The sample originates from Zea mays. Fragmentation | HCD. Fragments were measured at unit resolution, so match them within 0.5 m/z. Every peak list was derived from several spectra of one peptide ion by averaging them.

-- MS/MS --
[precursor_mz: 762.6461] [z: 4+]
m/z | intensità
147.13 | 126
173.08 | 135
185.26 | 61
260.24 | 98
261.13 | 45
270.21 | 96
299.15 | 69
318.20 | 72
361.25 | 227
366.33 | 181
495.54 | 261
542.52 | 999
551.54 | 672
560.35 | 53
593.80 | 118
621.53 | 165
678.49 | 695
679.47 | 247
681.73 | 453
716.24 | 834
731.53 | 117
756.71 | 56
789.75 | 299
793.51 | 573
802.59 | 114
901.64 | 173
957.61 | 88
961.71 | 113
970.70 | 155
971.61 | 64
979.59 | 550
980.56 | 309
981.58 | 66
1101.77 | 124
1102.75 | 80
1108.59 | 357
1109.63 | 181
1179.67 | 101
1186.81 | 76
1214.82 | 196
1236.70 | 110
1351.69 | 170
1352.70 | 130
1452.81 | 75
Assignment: IRVPQHAVSLIFSFTN(+0.98)GAEWDGPYTLK - confident, 99%
Intensity explained: 80%
Identified fragments: y1 = 147.13, y2 = 260.24, y3 = 361.25, y5 = 621.53, y6 = 678.49, y7 = 793.51, y8 = 979.59, y9 = 1108.59, y10 = 1179.67, y11 = 1236.70, y12 = 1351.69, y13 = 1452.81, b2 = 270.21, b3++ = 185.26, b6 = 731.53, b6++ = 366.33, b7 = 802.59, b8 = 901.64, b10 = 1101.77, b10++ = 551.54, b11 = 1214.82, b12++ = 681.73, b13-H2O++ = 716.24, b14-H2O++ = 789.75, a11 = 1186.81, b18-H2O++ or y8-H2O = 961.71, b9-H2O or b18++ = 970.70, y6 13C = 679.47, y8 13C = 980.56, b10 13C = 1102.75, y9 13C = 1109.63, y12 13C = 1352.70